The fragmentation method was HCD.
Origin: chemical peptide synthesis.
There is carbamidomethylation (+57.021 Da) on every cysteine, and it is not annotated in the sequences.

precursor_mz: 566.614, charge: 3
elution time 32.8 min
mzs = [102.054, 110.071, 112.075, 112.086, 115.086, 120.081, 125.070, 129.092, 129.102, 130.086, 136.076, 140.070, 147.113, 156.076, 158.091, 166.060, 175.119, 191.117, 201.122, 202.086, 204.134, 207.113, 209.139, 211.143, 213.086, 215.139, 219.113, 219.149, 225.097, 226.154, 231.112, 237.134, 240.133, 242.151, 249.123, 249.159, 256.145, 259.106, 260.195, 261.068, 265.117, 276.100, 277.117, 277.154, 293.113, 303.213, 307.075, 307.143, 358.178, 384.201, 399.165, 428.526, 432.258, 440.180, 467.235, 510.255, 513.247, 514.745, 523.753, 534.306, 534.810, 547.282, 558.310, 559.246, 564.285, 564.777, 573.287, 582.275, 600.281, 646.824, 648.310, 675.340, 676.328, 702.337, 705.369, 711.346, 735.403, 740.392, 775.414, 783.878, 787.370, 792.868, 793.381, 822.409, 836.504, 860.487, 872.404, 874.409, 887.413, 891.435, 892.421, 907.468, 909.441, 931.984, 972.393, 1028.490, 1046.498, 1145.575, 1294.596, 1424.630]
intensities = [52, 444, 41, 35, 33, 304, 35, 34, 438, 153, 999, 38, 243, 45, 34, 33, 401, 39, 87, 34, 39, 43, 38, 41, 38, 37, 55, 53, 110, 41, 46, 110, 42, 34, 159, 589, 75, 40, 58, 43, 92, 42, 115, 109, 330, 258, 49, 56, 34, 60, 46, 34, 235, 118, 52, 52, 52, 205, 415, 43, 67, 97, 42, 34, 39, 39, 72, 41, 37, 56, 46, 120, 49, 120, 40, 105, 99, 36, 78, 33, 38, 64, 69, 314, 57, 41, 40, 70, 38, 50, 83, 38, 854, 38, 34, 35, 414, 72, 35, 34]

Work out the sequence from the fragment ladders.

A neutral mass of 1696.820 Da follows from the precursor at m/z 566.614 with charge 3+.

Beginning at water plus a proton (19.018), read the y ions from the C-terminus:
y1 175.119: +156.101 = R
y2 303.213: +128.094 = K
y3 432.258: +129.045 = E
y4 547.282: +115.024 = D
y5 675.340: +128.058 = Q
y6 822.409: +147.069 = F
y7 909.441: +87.032 = S
y8 1046.498: +137.057 = H
y9 1145.575: +99.077 = V
Between the last y ion and the whole peptide (MH+): 552.25 = a gap, not read here

Result: <552.25>VHSFQDEKR, incomplete where a mass is shown.

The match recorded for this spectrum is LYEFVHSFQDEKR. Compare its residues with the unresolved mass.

LYEF weighs 552.258, for the gap of 552.25.
Peptide mass: 1696.821 Da (calculated).

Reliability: very strong, 99%
Fragment ions: {"Imm-E": 102.054, "Imm-H": 110.071, "Imm-R-NH3": 112.086, "Imm-F": 120.081, "Imm-Y": 136.076, "y1-NH3": 158.091, "y1": 175.119, "internal VH-CO": 209.139, "internal HS": 225.097, "internal VH": 237.134, "internal EF-CO": 249.123, "a2": 249.159, "internal EF-H2O": 259.106, "internal YE-CO": 265.117, "internal EF": 277.117, "b2": 277.154, "internal YE": 293.113, "y2": 303.213, "internal FVH": 384.201, "y3": 432.258, "internal YEF": 440.180, "internal EFVH": 513.247, "y8-H2O 2+": 514.745, "y8 2+": 523.753, "y4": 547.282, "y9-H2O 2+": 564.285, "y9-NH3 2+": 564.777, "y9 2+": 573.287, "y10 2+": 646.824, "y5": 675.340, "y11-H2O 2+": 702.337, "y11 2+": 711.346, "y12 2+": 792.868, "y6": 822.409, "y7-H2O": 891.435, "y7-NH3": 892.421, "y7": 909.441, "y8-H2O": 1028.490, "y8": 1046.498, "y9": 1145.575}